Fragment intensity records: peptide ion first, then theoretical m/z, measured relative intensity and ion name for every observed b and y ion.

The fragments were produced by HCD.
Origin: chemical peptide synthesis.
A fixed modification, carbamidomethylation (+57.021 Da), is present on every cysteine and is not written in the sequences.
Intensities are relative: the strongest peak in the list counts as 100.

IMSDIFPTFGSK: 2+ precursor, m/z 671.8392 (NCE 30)
234.1448 <1> (y2)
245.1318 <28> (b2)
291.1663 <5> (y3)
332.1638 <5> (b3)
438.2347 <8> (y4)
447.1908 <15> (b4)
539.2824 <3> (y5)
560.2748 <3> (b5)
636.3351 <69> (y6)
783.4036 <52> (y7)
896.4876 <17> (y8)
1011.5146 <15> (y9)
1098.5466 <100> (y10)
1229.5870 <14> (y11)

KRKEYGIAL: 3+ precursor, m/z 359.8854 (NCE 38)
132.1019 <100> (y1)
203.1390 <16> (y2)
285.2033 <12> (b2)
353.2057 <4> (b5++)
373.2445 <13> (y4)
381.7165 <18> (b6++)
413.2983 <7> (b3)
438.2585 <6> (b7++)
542.3409 <13> (b4)
705.4042 <10> (b5)
762.4257 <36> (b6)
875.5098 <2> (b7)

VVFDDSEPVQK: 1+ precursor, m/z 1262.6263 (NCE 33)
199.1441 <6> (b2)
275.1714 <17> (y2)
346.2125 <2> (b3)
374.2398 <5> (y3)
461.2395 <2> (b4)
471.2926 <100> (y4)
600.3351 <5> (y5)
663.2985 <4> (b6)
687.3672 <10> (y6)
792.3410 <7> (b7)
802.3941 <7> (y7)
889.3938 <5> (b8)
917.4211 <3> (y8)
988.4622 <3> (b9)
1064.4895 <5> (y9)